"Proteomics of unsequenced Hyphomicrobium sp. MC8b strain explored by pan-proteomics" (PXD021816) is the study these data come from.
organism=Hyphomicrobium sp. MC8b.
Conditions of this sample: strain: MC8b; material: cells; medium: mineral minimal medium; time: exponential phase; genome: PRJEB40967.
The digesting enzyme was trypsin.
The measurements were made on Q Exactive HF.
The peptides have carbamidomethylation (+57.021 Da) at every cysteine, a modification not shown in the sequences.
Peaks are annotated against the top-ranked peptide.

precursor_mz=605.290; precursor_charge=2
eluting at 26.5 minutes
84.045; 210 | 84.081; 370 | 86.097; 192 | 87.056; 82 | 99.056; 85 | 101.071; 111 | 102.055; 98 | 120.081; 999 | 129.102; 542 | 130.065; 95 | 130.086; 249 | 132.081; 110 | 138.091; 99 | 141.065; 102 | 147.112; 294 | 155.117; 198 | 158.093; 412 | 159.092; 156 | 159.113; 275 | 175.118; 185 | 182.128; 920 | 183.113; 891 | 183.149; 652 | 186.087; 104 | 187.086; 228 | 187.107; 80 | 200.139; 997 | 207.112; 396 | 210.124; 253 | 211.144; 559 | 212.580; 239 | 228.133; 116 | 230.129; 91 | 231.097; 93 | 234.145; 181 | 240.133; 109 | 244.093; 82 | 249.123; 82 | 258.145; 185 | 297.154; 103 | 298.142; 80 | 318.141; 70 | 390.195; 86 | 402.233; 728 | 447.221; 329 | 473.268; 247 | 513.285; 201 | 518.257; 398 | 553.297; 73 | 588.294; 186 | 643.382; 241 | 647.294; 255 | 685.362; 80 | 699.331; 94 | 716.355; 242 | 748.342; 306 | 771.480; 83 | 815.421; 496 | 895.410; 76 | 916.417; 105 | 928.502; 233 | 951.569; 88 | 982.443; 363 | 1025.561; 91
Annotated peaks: 84.05 -> immonium E-H2O, 84.08 -> immonium K-NH3, 87.06 -> immonium N, 101.07 -> a1, 102.06 -> immonium E, 120.08 -> immonium F, 129.10 -> y1-H2O, 130.09 -> y1-NH3, 147.11 -> y1, 200.14 -> a2, 210.12 -> b2-H2O, 228.13 -> b2, 258.15 -> y2-H2O, 297.15 -> b3-H2O, 298.14 -> b3-NH3, 390.20 -> y3, 447.22 -> y4, 518.26 -> y5, 647.29 -> y6, 748.34 -> y7, 895.41 -> y8, 916.42 -> b9-H2O, 982.44 -> y9
Best candidate: QVSFTEAGNEK
How sure: secure, 99%
Other contenders: none in contention
Chemical formula: C51H80N14O20; Calculated monoisotopic mass: 1208.5673 Da; Share of listed intensity explained: 40%; Bonds covered: 8 of 10; From protein: Protein translocase subunit SecA (secA, N0B8Y0); Precursor neutral mass: 1208.565 Da